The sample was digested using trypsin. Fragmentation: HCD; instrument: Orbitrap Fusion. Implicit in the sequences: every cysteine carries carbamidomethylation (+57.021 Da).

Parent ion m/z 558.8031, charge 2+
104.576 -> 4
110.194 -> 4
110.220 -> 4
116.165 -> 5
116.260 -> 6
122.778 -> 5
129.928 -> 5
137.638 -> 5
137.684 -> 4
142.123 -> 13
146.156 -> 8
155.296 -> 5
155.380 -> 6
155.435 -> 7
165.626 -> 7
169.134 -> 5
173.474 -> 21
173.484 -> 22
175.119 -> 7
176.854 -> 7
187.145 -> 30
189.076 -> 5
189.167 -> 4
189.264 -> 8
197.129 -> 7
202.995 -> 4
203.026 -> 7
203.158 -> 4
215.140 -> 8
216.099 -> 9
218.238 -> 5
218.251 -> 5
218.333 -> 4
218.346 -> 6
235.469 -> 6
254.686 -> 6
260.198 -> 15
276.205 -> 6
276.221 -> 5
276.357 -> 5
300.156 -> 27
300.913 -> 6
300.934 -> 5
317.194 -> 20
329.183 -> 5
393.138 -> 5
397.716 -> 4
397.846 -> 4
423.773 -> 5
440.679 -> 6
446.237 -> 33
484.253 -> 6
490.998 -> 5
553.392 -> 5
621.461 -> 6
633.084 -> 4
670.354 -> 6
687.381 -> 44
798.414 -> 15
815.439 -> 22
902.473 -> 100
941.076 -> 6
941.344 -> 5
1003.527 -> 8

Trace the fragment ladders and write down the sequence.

A neutral mass of 1115.592 Da follows from the precursor at m/z 558.8031 with charge 2+.

y series read C-terminus first; origin at water plus a proton (19.018):
y1 175.119: +156.101 = R
y3 317.194: +142.075 = perhaps A + A
y4 446.237: +129.043 = E
y6 687.381: +241.144 = perhaps L/I + Q (order unknown)
y7 815.439: +128.058 = Q
y8 902.473: +87.034 = S
y9 1003.527: +101.054 = T
Gap from the last y ion to MH+: 113.07 = L/I

From these steps alone: LTSQ(241.144 Da)E(142.075 Da)R. L = Leu or Ile.

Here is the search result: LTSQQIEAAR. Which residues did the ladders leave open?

QI accounts for the 241.144 gap (calc. 241.143).
AA accounts for the 142.075 gap (calc. 142.074).
The whole peptide comes to 1115.593 Da, against 1115.592 measured.

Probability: 99%
Annotation:
902.473 → y_8
687.381 → y_6
446.237 → y_4
187.145 → a_2
815.439 → y_7
317.194 → y_3
798.414 → y_7-NH3
216.099 → internal SQ
215.140 → b_2
1003.527 → y_9
197.129 → b_2-H2O
175.119 → y_1
670.354 → y_6-NH3